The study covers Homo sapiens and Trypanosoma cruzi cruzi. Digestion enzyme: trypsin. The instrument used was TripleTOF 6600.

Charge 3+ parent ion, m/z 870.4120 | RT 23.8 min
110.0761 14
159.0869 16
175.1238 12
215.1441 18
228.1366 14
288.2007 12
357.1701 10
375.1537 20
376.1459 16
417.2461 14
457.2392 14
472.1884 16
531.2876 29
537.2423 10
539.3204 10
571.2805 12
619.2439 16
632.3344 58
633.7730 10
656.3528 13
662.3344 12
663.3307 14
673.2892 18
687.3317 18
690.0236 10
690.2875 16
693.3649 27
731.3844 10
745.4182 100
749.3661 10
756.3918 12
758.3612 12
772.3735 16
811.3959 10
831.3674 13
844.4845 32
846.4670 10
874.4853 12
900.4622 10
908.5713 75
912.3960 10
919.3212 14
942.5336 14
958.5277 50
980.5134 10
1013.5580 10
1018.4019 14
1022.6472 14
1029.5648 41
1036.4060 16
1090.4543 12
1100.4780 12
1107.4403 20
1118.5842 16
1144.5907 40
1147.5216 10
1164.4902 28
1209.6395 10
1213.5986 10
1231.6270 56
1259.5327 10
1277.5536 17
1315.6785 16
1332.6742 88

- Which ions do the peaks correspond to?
  745.4182 (y6) | 1332.6742 (y12) | 632.3344 (y5) | 1231.6270 (y11) | 958.5277 (y8) | 1029.5648 (y9) | 1144.5907 (y10) | 844.4845 (y7) | 531.2876 (y4) | 1107.4403 (b10) | 1277.5536 (b12) | 619.2439 (b5) | 1036.4060 (b9) | 228.1366 (b2) | 417.2461 (y3) | 919.3212 (b8-H2O) | 1018.4019 (b9-H2O) | 288.2007 (y2) | 1259.5327 (b12-H2O)

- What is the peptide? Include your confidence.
  1. LNEDM(+15.99)AC(+57.02)SVAGITSDANVLTNELR - 0.99

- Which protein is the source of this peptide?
  Proteasome subunit alpha type-4 (PSMA4, P25789, Homo sapiens), residues 68 to 91.

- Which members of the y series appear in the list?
  y2, y3, y4, y5, y6, y7, y8, y9, y10, y11 and y12.

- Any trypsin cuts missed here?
  Zero.

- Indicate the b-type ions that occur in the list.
  b2, b5, b9, b10 and b12.